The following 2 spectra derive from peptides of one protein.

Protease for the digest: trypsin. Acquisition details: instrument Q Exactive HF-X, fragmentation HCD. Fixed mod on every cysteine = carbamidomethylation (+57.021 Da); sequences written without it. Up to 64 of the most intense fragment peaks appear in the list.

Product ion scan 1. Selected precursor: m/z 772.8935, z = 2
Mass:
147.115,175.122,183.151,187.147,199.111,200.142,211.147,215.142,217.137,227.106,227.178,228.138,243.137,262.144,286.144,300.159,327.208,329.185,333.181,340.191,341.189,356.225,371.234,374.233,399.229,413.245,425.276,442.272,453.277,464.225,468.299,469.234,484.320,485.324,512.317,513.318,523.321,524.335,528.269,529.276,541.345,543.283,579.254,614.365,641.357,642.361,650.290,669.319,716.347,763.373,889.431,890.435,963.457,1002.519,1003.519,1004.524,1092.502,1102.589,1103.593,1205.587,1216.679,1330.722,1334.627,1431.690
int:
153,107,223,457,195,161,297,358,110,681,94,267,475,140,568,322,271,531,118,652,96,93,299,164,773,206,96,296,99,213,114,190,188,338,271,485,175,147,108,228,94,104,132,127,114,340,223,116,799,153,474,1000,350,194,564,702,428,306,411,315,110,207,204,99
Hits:
1) IPEIEAEIADMADK - firm, 99%
Identified fragments: 147.12 [y1]; 183.15 [a2]; 211.15 [b2]; 262.14 [y2]; 300.16 [internal IAD]; 333.18 [y3]; 340.19 [b3]; 453.28 [b4]; 464.23 [y4]; 469.23 [internal PEIE]; 579.25 [y5]; 650.29 [y6]; 669.32 [internal PEIEAE]; 716.35 [y13^2]; 763.37 [y7]; 963.46 [y9]; 1092.50 [y10]; 1205.59 [y11]; 1334.63 [y12]; 1431.69 [y13]

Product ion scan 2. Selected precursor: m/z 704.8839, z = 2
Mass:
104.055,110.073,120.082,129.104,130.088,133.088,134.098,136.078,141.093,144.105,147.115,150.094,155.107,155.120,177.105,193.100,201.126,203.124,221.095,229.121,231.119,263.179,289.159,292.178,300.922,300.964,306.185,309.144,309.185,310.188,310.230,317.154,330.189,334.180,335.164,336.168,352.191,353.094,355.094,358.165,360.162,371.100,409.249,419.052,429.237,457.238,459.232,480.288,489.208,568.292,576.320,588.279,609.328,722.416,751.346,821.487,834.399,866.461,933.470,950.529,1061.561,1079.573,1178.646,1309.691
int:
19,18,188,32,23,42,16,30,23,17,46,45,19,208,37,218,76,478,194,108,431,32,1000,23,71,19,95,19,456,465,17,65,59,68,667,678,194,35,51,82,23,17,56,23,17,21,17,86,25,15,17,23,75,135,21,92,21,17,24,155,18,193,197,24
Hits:
1) VMVEEVLEAYVK - firm, 99%
Identified fragments: 104.06 [Imm-M]; 129.10 [y1-H2O]; 130.09 [y1-NH3]; 136.08 [Imm-Y]; 147.12 [y1]; 203.12 [a2]; 231.12 [b2]; 330.19 [b3]; 334.18 [internal AYV]; 358.17 [internal VEE]; 360.16 [internal MVE]; 409.25 [y3]; 457.24 [internal VEEV]; 459.23 [b4]; 480.29 [y4]; 489.21 [internal MVEE]; 588.28 [b5]; 609.33 [y5]; 722.42 [y6]; 821.49 [y7]; 950.53 [y8]; 1061.56 [y9-H2O]; 1079.57 [y9]; 1178.65 [y10]; 1309.69 [y11]

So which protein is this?
Phosphate-specific transport system accessory protein PhoU (phoU, A0A2R7ZYM6, Carnobacterium divergens).

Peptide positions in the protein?
IPEIEAEIADMADK (113-126), VMVEEVLEAYVK (129-140).

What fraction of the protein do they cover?
26 of 222 residues, which is 12%.